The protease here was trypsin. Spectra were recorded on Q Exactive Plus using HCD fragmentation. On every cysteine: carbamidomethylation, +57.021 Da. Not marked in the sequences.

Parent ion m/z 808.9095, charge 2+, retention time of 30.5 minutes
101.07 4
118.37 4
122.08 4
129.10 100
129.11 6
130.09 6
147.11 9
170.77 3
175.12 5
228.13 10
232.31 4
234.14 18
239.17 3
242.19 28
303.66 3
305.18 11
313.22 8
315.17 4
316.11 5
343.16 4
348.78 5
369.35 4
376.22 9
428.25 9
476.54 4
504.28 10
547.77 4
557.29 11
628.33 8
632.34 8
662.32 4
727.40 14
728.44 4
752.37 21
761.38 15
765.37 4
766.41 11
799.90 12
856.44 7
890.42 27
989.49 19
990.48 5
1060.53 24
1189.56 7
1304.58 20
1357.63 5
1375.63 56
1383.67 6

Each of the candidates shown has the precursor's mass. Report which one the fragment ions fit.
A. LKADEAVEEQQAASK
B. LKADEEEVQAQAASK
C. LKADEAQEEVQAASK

It's A: LKADEAVEEQQAASK.

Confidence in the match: high
Identified fragments:
ion	m/z
y1-H2O	129.10
y13	1375.63
b2	242.19
y8	890.42
y10	1060.53
y14++	752.37
y12	1304.58
y9	989.49
y2	234.14
y7	761.38
b7	727.40
p-H2O++	799.90
b5	557.29
y3	305.18
y5	504.28
b4	428.25
y1	147.11
y4	376.22
y6	632.34
b6	628.33
b3	313.22
b8	856.44
y11	1189.56
y1-NH3	130.09
b13	1383.67
int(ADE)	316.11
y13-H2O	1357.63
Imm-Q	101.07
int(KAD)	315.17